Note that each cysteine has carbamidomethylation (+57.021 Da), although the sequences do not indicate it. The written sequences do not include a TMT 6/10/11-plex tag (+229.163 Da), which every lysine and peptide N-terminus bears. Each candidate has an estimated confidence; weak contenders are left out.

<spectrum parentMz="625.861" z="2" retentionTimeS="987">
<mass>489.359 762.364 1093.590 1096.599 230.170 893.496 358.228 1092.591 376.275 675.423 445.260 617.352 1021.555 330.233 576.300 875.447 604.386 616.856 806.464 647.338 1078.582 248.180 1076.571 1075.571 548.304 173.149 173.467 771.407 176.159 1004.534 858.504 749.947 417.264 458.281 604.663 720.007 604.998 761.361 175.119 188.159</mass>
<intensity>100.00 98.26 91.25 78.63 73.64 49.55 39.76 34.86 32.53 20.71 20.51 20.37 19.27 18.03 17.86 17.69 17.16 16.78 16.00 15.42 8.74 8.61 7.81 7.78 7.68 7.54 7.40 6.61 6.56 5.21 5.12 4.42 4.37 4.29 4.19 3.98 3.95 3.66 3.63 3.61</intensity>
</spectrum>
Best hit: QSMADLK
Estimated probability: 0.99
Next best: none close
Modifications: only the fixed ones
Molecular formula: C48[13C]8H97N11[15N]2O16S
Cleavages seen: 6 of 6
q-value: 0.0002
Source protein: Guanine nucleotide-binding protein subunit gamma (CTHT_0069370, G0SHB0)
Position in protein: 121-127
Precursor neutral mass: 1249.707 Da
Order not shown by the fragments: none
Marked peaks: 230.170 = whole tag | 330.233 = a1 | 358.228 = b1 | 376.275 = y1 | 417.264 = a2 | 445.260 = b2 | 489.359 = y2 | 548.304 = a3 | 576.300 = b3 | 604.386 = y3 | 616.856 = parent-H2O²⁺ | 617.352 = parent-NH3²⁺ | 647.338 = b4 | 675.423 = y4 | 762.364 = b5 | 806.464 = y5 | 875.447 = b6 | 893.496 = y6

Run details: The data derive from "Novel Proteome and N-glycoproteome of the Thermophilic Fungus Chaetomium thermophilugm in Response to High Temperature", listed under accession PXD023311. Sample organism: Thermochaetoides thermophila. Conditions of this sample: strain: CGMCC 3.17990; material: mycelium; medium: CCM medium; time: 3 days growth; temperature: 30, 50 and 55 °C mixed in one TMT set; fraction: 3. Enzyme used for proteolysis: trypsin. These are HCD spectra acquired on Q Exactive Plus.